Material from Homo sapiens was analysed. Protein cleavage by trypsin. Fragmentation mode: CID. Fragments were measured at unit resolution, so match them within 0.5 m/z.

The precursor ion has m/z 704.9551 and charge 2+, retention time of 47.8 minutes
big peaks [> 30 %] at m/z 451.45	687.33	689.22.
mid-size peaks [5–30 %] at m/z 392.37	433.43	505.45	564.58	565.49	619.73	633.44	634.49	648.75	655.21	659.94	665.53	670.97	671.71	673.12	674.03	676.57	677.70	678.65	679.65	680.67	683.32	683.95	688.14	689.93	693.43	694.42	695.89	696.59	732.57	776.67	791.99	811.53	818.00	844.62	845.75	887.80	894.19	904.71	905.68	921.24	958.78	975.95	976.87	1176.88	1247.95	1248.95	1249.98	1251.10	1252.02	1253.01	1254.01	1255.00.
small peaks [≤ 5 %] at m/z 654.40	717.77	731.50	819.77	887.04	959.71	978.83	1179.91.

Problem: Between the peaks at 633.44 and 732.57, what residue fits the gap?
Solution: Difference 99.13, in line with valine (V) (residue mass 99.07).

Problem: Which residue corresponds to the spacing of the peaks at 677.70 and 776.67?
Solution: Peak-to-peak difference 98.97; matches valine (V), residue mass 99.07.

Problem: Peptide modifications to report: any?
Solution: Yes, as follows: a TMTpro tag on the N-terminus and a TMTpro tag on K7.

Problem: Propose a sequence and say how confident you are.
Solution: [+304.2071]-QAEVLIK[+304.2071] (95%)

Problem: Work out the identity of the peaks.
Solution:
b1	433.43
y1	451.45
y2	564.58
y2 13C	565.49
b3	633.44
y3	677.70
y3 13C	678.65
b4	732.57
y4	776.67
b5	845.75
y5-H2O	887.80
b6	958.78
y6	976.87